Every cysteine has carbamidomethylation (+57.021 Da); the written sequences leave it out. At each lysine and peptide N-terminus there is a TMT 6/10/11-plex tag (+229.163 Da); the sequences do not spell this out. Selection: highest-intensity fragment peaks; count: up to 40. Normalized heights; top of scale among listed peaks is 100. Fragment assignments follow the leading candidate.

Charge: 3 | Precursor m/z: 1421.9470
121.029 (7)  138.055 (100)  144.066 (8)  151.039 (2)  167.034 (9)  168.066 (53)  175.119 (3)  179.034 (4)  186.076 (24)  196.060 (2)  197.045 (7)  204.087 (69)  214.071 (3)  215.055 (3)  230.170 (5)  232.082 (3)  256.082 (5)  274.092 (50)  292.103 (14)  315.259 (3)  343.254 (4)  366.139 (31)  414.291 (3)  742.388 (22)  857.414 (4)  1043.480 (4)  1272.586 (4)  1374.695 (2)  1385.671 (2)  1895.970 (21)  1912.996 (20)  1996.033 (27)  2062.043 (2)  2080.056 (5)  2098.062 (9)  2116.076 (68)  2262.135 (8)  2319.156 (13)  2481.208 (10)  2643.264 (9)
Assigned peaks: 175.119: y1; 742.388: y5; 857.414: y6; 1043.480: y8; 1272.586: y10; 1385.671: y11; 343.254: b1; 414.291: b2; 315.259: a1; 138.055: HexNAc fragment oxonium; 144.066: HexNAc fragment oxonium; 168.066: HexNAc-2H2O oxonium; 186.076: HexNAc-H2O oxonium; 204.087: HexNAc oxonium; 274.092: NeuAc-H2O oxonium; 292.103: NeuAc oxonium; 366.139: HexHexNAc oxonium; 1912.996: Y0; 2116.076: Y1; 2262.135: Y1+Fuc; 2319.156: Y2; 2481.208: Y3; 2643.264: Y4; 230.170: cleaved tag
Rank 1: LAN(HexNAc4Hex5Fuc1NeuAc2)LTQGEDQYYLR [highly likely, 90%]
Modified residues: an N-glycan of composition HexNAc4Hex5Fuc1NeuAc2 on N3 | Formula: C172[13C]4H280N27[15N]O92 | Share of listed intensity explained: 83% | Source protein: Clusterin (CLU, P10909) | Position in protein: 372-385 | Protein's organism: Homo sapiens | Stretches of unproven order: T5-Q6, G7-E8, Q10-L13

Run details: Sample source (organism): Homo sapiens. Sample conditions: strain: hiPSC-derived retinal pigment epithelium (from IMR-90 fibroblast iPSCs); material: cells. The protease here was trypsin. Acquisition was done on Q Exactive. The software merged each recognised isotope cluster into one peak at charge 1.